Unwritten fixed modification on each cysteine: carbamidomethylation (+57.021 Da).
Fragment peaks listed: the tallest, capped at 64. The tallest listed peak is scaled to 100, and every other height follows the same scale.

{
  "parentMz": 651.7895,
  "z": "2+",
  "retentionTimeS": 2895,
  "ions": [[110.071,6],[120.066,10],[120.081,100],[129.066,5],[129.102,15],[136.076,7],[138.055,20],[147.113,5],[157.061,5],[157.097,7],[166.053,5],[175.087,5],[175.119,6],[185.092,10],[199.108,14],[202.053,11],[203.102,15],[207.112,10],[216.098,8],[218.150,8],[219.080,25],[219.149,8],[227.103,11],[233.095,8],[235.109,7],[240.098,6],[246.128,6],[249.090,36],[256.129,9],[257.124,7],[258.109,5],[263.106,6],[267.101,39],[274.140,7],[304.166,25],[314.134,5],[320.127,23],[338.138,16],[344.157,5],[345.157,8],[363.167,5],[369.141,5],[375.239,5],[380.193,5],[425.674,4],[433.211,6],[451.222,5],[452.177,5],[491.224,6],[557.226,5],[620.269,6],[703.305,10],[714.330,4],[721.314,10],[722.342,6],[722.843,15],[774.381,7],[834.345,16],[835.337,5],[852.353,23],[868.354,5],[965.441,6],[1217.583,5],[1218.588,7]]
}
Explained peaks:
  120.07 y(1)+
  267.10 y(2)+
  338.14 y(3)+
  451.22 y(4)+
  235.11 b(2)+
  363.17 b(3)+
  491.22 b(4)+
  620.27 b(5)+
  721.31 b(6)+
  852.35 b(7)+
  965.44 b(8)+
  203.10 y(2)-CH4SO+
  249.09 y(2)-H2O+
  274.14 y(3)-CH4SO+
  320.13 y(3)-H2O+
  433.21 y(4)-H2O+
  345.16 b(3)-H2O+
  703.31 b(6)-H2O+
  834.35 b(7)-H2O+
  835.34 b(7)-NH3+
  207.11 a(2)+
  216.10 int(SQ)
  219.08 int(AM(ox))
  233.10 int(TM)
  240.10 int(QE-H2O)
  257.12 int(QQ)
  258.11 int(QE)
  344.16 int(SQQ)
  120.08 immonium F
Possible peptides: {"FSQQETMLAM(ox)T": 0.99}
Modifications: oxidation on M10 | Chemical formula: C54H87N13O20S2 | Calculated mass: 1301.5632 Da | Peptide ends: one end was not made by the enzyme

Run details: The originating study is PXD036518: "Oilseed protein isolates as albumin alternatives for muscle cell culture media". Sample conditions: organism: Brassica napus; material: rapeseed protein isolate; extract: alkaline extraction, acid precipitation, soluble at pH 7.2, ultrafiltration 3 kDa. Digested with trypsin. MS instrument: Orbitrap Exploris 480 | fragmentation: HCD.